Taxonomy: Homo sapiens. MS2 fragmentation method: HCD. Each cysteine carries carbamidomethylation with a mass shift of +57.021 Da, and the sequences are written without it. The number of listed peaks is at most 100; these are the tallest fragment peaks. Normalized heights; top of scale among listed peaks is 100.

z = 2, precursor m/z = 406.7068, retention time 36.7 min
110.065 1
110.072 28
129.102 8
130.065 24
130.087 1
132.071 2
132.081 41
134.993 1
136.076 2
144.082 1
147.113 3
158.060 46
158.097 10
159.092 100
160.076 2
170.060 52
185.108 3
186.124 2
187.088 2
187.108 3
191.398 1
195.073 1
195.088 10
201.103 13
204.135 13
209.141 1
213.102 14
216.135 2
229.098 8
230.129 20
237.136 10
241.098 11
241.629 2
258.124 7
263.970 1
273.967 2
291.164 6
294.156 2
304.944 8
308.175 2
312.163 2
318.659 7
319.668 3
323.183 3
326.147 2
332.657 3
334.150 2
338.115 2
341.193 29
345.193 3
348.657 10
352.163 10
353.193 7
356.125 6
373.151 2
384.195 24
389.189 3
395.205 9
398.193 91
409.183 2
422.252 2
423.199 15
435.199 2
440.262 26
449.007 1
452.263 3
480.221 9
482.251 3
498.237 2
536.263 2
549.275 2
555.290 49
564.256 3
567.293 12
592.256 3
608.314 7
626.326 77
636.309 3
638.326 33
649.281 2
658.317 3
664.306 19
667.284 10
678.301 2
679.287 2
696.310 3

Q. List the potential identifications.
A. WADVHGK 99%

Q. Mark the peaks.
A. 147.113 y1; 204.135 y2; 341.193 y3; 440.262 y4; 555.290 y5; 626.326 y6; 258.124 b2; 373.151 b3; 129.102 y1-H2O; 130.087 y1-NH3; 186.124 y2-H2O; 187.108 y2-NH3; 323.183 y3-H2O; 422.252 y4-H2O; 608.314 y6-H2O; 230.129 a2; 398.193 precursor-NH3^2+; 195.088 int. HG; 209.141 int. VH-CO; 237.136 int. VH; 294.156 int. VHG; 352.163 int. DVH; 409.183 int. DVHG; 423.199 int. ADVH; 110.072 imm(H); 159.092 imm(W)

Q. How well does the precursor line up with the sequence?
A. Expected m/z 406.7061; deviation +1.7 ppm.